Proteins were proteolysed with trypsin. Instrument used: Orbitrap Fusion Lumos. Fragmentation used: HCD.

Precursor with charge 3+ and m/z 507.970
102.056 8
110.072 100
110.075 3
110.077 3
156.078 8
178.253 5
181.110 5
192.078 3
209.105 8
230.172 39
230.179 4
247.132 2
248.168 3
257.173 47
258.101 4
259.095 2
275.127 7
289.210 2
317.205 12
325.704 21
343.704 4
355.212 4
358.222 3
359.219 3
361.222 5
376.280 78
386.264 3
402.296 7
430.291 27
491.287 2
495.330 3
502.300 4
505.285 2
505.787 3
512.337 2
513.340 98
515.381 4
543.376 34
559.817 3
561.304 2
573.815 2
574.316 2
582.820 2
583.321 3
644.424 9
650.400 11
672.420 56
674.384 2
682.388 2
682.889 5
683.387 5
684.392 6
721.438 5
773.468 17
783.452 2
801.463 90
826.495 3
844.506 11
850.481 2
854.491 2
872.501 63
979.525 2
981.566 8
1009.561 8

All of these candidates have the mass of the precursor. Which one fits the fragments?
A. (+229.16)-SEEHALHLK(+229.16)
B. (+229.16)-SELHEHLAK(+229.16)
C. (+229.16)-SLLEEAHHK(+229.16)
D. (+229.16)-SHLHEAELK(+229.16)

Select C ((+229.16)-SLLEEAHHK(+229.16)). Count the b and y ions that match: 3 for A, 4 for B, 18 for C and 3 for D.

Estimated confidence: very strong
Peak identities:
imm. E	102.056
imm. H	110.072
int(AH-CO)	181.110
int(AH)	209.105
intact tag	230.172
int(HH-CO)	247.132
y2^2	257.173
int(EE)	259.095
int(HH)	275.127
a1	289.210
b1	317.205
y3^2	325.704
y4^2	361.222
y1	376.280
a2	402.296
b2	430.291
y2-H2O	495.330
b7^2	505.285
y2	513.340
a3	515.381
b3	543.376
b8^2	573.815
b8^2 13C	574.316
a4	644.424
y3	650.400
b4	672.420
y4	721.438
a5	773.468
b5-H2O	783.452
b5	801.463
a6	844.506
y5	850.481
b6-H2O	854.491
b6	872.501
y6	979.525
a7	981.566
b7	1009.561